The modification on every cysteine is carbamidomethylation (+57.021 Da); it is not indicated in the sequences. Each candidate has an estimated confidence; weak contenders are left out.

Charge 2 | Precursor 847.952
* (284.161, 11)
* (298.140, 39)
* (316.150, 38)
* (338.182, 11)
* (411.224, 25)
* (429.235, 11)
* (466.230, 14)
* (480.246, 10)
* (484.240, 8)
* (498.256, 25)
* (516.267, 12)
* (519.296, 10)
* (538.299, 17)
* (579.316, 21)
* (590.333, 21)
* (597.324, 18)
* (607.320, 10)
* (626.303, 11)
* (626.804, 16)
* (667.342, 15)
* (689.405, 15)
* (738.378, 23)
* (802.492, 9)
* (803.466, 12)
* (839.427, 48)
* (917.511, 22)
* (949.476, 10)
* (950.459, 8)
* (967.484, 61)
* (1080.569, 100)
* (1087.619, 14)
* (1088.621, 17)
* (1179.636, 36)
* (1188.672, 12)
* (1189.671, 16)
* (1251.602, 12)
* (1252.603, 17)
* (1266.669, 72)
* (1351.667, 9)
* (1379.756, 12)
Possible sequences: {"DVTLSVLQTAESLYR": 0.99}
Mods: none
Explained intensity: 67%
Backbone bonds with an ion: 10 of 14
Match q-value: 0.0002
Source protein: adenosine deaminase (add, Q1DC52)
Protein positions: 67-81
Protein's organism: Myxococcus xanthus
Specificity: one end was not made by the enzyme
Order not fixed by the main ion series: D1-T3, S12-L13, Y14-R15
Ion assignments: 298.14 (b3-H2O) | 316.15 (b3) | 338.18 (y2) | 411.22 (b4-H2O) | 429.24 (b4) | 498.26 (b5-H2O) | 516.27 (b5) | 538.30 (y4) | 597.32 (b6-H2O) | 667.34 (y5) | 738.38 (y6) | 839.43 (y7) | 949.48 (y8-H2O) | 950.46 (y8-NH3) | 967.48 (y8) | 1080.57 (y9) | 1179.64 (y10) | 1266.67 (y11) | 1379.76 (y12)

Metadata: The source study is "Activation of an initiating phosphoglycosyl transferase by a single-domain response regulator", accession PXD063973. Sample from Myxococcus xanthus DK 1622. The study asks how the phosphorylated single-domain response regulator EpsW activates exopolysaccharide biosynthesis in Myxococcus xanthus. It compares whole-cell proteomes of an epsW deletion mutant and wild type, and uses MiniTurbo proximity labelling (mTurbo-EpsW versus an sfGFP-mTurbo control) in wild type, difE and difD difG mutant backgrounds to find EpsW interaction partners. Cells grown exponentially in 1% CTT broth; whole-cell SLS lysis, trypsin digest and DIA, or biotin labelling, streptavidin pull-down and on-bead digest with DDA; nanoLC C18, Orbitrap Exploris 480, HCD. Digestion enzyme: trypsin. MS instrument: Orbitrap Exploris 480 | fragmentation: HCD.